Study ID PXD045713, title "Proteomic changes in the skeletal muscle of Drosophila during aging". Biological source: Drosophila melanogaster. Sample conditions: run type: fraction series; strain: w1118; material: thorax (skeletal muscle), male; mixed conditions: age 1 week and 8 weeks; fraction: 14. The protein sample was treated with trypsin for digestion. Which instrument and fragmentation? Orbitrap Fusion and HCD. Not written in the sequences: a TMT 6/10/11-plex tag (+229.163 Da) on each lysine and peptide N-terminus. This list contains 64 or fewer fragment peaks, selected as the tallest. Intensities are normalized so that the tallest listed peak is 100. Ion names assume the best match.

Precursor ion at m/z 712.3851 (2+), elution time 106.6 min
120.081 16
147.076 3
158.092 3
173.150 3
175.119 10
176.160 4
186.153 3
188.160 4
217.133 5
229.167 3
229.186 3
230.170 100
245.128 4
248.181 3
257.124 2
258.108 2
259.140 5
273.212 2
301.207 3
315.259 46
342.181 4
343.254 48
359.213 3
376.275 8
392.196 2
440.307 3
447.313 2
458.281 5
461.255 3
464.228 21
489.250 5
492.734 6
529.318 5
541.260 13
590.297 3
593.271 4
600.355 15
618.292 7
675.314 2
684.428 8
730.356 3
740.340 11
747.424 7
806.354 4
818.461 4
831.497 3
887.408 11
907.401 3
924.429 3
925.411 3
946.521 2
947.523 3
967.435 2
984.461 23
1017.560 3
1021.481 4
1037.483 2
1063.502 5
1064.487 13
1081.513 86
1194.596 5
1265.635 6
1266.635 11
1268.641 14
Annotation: 120.081 immonium F; 158.092 y1-NH3; 175.119 y1; 217.133 int. PF-CO; 230.170 intact tag; 245.128 int. PF; 259.140 y2-NH3; 315.259 a1; 342.181 int. PPF; 343.254 b1; 392.196 int. PFF; 440.307 b2; 464.228 y4; 489.250 int. PPFF; 492.734 y8++; 541.260 y9++; 593.271 y5; 618.292 int. PPFFE; 675.314 int. PPFFEG; 684.428 b4; 740.340 y6; 831.497 b5; 887.408 y7; 967.435 y8-NH3; 984.461 y8; 1017.560 b7; 1063.502 y9-H2O; 1064.487 y9-NH3; 1081.513 y9
Best candidate: LPPFFEGMTR (0.99)
Modified residues: only the fixed ones; Calculated mass: 1422.7532 Da; Bond coverage: 8 of 9; Protein match: Cytoplasmic aconitate hydratase (Irp-1A, Q9NFX3); Taxon: Drosophila melanogaster